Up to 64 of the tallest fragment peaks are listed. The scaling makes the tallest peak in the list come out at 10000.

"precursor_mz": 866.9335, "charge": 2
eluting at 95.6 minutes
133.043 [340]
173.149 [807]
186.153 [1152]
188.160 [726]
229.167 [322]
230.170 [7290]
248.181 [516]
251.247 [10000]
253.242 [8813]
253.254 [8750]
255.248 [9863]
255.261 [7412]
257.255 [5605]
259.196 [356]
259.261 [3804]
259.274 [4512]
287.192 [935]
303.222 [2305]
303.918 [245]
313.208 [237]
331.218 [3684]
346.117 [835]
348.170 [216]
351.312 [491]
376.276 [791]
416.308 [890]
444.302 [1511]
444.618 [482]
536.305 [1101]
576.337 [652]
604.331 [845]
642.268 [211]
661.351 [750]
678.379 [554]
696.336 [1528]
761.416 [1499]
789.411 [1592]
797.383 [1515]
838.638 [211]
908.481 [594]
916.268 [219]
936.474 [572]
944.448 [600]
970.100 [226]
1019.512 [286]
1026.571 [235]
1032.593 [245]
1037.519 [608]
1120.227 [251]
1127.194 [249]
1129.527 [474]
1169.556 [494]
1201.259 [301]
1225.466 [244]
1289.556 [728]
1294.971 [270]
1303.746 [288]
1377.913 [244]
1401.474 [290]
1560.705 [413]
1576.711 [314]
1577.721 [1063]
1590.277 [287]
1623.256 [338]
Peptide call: (+229.16)-TIC(+57.02)GQFTC(+57.02)C(+57.02)K(+229.16)
Confidence: 99%
Mods: a TMT 6/10/11-plex tag on the N-terminus, carbamidomethylation on C3, carbamidomethylation on C8, carbamidomethylation on C9 and a TMT 6/10/11-plex tag on K10; Error: +0.7 ppm; Explained intensity: 29%; Cleavages seen: 9 of 9; Source protein: Solute carrier family 34 (Sodium-dependent phosphate cotransporter) (MGAL_10B034196, A0A8B6CZV6); Protein positions: 576-585; Species: Mytilus galloprovincialis; Precursor neutral mass: 1731.852 Da; Residues the ladder does not order: none
Fragment matches: 133.043 immonium C(cam), 230.170 intact tag, 303.222 a1, 331.218 b1, 376.276 y1, 416.308 a2, 444.302 b2, 536.305 y2, 576.337 a3, 604.331 b3, 661.351 b4, 696.336 y3, 761.416 a5, 789.411 b5, 797.383 y4, 908.481 a6, 936.474 b6, 944.448 y5, 1019.512 b7-H2O, 1037.519 b7, 1129.527 y7, 1289.556 y8

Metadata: Sampled organism(s): Mytilus galloprovincialis. Experimental condition: material: oocytes; multiplexed conditions: seawater control, DMSO 1.5 M, ethylene glycol 1.5 M, each cryoprotectant with flash freezing or monitored slow freezing; fraction: 7. The enzyme used for digestion was trypsin. Spectrometer: LTQ Orbitrap Elite.